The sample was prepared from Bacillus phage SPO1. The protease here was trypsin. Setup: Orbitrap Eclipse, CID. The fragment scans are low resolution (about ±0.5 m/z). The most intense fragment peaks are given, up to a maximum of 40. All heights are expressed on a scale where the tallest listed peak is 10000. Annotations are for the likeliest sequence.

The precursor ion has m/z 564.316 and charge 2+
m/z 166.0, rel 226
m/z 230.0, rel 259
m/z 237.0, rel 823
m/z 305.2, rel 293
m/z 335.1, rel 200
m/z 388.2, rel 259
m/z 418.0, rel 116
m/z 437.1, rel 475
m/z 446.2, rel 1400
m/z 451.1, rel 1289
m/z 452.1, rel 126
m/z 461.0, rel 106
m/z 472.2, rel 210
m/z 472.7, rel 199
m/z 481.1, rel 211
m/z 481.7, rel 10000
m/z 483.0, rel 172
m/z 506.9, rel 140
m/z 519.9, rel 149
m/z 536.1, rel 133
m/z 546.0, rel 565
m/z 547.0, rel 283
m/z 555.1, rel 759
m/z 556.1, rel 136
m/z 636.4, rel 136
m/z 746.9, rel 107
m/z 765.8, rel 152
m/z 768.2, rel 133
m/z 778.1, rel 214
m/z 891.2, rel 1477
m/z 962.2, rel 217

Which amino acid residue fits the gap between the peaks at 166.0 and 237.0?
The gap comes to 71.0. The residue that fits is alanine (A), residue mass 71.0.

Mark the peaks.
166.0 [y1], 237.0 [y2], 451.1 [y4], 452.1 [y4 13C], 555.1 [p-H2O++], 778.1 [b5], 891.2 [b6], 962.2 [b7]

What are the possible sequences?
[TMTpro]-LSDGTLAF
Probability: 0.99
Alternatives: none

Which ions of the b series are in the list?
b5, b6 and b7.

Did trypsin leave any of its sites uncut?
Zero.

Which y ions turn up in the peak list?
y1, y2 and y4.